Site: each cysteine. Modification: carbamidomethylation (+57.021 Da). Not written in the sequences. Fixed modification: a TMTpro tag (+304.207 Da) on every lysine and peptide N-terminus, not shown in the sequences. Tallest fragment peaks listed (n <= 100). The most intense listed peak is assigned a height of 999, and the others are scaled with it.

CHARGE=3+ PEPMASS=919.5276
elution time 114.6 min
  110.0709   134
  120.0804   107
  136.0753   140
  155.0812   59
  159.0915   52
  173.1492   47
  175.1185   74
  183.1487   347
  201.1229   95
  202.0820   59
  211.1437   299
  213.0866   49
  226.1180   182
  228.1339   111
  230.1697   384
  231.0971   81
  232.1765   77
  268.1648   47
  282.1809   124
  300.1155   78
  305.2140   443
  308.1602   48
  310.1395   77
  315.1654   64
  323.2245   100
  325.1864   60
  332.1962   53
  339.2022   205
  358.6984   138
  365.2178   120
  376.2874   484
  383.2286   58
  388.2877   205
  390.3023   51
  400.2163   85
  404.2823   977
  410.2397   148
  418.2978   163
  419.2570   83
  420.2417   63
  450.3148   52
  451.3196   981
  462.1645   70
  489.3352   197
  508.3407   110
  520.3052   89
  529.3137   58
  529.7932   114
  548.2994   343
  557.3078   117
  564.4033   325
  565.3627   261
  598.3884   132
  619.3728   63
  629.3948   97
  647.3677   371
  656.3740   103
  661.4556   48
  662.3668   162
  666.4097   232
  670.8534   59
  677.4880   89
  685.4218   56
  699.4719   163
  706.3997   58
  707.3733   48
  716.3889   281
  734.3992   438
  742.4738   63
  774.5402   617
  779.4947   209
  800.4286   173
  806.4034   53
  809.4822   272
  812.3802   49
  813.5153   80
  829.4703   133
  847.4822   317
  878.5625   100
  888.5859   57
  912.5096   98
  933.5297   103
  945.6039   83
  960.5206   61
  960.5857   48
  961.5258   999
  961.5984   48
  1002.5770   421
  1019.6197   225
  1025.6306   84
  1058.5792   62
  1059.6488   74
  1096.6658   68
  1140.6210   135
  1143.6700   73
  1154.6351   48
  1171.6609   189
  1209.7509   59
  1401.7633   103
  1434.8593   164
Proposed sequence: NEVSLNPLPLATEEGNPLLK
Match probability: 99%
Alternatives: -
Mods: only the fixed ones | Formula: C111[13C]14H208N26[15N]4O38 | Intensity explained: 40% | Backbone bonds with an ion: 14 of 19 | Precursor neutral mass: 2755.561 Da
Matched peaks: 451.3196 [y1], 564.4033 [y2], 677.4880 [y3], 774.5402 [y4], 888.5859 [y5], 945.6039 [y6], 419.2570 [b1], 548.2994 [b2], 647.3677 [b3], 734.3992 [b4], 847.4822 [b5], 961.5258 [b6], 1058.5792 [b7], 1171.6609 [b8], 529.3137 [y7-NH3²⁺], 716.3889 [b4-H2O], 829.4703 [b5-H2O], 1154.6351 [b8-NH3], 520.3052 [a2], 619.3728 [a3], 706.3997 [a4], 933.5297 [a6], 1143.6700 [a8], 282.1809 [int. PLA], 315.1654 [int. SLN], 325.1864 [int. LNP], 383.2286 [int. PLAT], 305.2140 [tag ion]

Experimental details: The sample under study is from Mus musculus. Conditions of this sample: material: chondrocytes; extract: total protein (unenriched); fraction: 05. Enzymatic digestion was performed using trypsin. Tandem mass spectra were obtained on Orbitrap Fusion Lumos.